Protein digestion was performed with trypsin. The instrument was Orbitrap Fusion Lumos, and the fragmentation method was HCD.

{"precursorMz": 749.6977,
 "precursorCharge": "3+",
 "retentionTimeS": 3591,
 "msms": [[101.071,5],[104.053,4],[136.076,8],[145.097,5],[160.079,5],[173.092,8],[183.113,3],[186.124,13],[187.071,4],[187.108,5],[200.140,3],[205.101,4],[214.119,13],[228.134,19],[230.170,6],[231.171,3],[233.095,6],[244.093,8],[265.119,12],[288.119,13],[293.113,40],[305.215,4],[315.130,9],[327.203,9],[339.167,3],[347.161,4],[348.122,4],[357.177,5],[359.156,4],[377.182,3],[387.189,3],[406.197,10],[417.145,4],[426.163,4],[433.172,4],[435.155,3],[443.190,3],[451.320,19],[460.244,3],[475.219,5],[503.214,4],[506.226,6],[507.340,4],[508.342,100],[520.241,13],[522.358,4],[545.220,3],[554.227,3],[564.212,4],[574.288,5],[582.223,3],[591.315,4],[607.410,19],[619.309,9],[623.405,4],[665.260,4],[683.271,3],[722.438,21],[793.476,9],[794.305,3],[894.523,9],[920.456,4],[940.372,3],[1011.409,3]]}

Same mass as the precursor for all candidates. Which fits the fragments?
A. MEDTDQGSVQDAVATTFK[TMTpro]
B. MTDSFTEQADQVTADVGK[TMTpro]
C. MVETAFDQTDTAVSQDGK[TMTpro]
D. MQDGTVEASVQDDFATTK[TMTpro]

MTDSFTEQADQVTADVGK[TMTpro] (B).

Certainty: 99%
Ions assigned: immonium Q = 101.071; immonium M = 104.053; internal TA-CO = 145.097; internal TA = 173.092; internal AD = 187.071; internal QV-CO = 200.140; a2 = 205.101; internal QV = 228.134; b2 = 233.095; internal DQ = 244.093; internal TAD = 288.119; tag ion = 305.215; internal QAD = 315.130; b3 = 348.122; internal TEQ = 359.156; internal VTAD = 387.189; b4-H2O = 417.145; b4 = 435.155; internal QADQ = 443.190; y1 = 451.320; internal FTEQ = 506.226; y2 = 508.342; a5 = 554.227; b5-H2O = 564.212; b5 = 582.223; y3 = 607.410; b6-H2O = 665.260; b6 = 683.271; y4 = 722.438; y5 = 793.476; b7-H2O = 794.305; y6 = 894.523; b8 = 940.372; b9 = 1011.409